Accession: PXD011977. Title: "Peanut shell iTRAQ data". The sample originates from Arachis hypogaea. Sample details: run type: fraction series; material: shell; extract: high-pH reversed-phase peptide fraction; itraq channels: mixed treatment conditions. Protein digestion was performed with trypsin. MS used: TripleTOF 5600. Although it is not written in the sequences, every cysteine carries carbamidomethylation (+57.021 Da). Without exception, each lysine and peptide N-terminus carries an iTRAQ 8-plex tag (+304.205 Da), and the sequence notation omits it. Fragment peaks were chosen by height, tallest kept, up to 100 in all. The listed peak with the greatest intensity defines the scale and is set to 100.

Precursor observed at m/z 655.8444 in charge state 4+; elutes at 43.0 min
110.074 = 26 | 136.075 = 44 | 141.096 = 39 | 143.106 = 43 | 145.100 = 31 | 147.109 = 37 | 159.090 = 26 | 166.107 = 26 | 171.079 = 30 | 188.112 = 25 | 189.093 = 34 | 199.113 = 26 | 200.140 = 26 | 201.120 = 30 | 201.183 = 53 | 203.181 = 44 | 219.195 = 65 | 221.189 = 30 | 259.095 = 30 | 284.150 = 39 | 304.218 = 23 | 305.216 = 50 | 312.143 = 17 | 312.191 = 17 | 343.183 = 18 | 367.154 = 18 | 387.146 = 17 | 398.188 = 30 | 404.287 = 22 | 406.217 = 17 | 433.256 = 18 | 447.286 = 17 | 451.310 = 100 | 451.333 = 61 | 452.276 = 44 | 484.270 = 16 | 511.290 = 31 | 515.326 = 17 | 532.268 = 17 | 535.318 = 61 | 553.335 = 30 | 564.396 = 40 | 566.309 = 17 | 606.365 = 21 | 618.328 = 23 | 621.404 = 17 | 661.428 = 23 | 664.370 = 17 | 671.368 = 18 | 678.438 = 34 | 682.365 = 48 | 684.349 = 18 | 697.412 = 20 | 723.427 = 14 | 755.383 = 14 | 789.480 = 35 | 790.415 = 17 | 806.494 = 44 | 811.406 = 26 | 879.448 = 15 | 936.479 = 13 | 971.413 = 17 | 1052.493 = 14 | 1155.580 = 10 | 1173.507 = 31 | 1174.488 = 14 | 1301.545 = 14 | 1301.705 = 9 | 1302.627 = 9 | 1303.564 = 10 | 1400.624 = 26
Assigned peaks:
* 451.310 = y1 +K
* 564.396 = y2 +L
* 678.438 = y3 +N
* 806.494 = y5 +GA
* 452.276 = b1 +F
* 682.365 = b3 +TE
* 811.406 = b4 +E
* 1173.507 = b7 +CSD
* 1301.545 = b8 +Q
* 1400.624 = b9 +V
* 789.480 = y5-NH3
* 535.318 = b2-H2O
Top hit: FTEECSDQVITSLGANLK (very strong)
Modifications: only the fixed ones | Calculated mass: 2619.3675 Da | Error: -7.3 ppm | Intensity explained: 25% | Observed mass: 2619.348 Da | Stretches of unproven order: T2-E3, C5-D7, I10-L13, G14-A15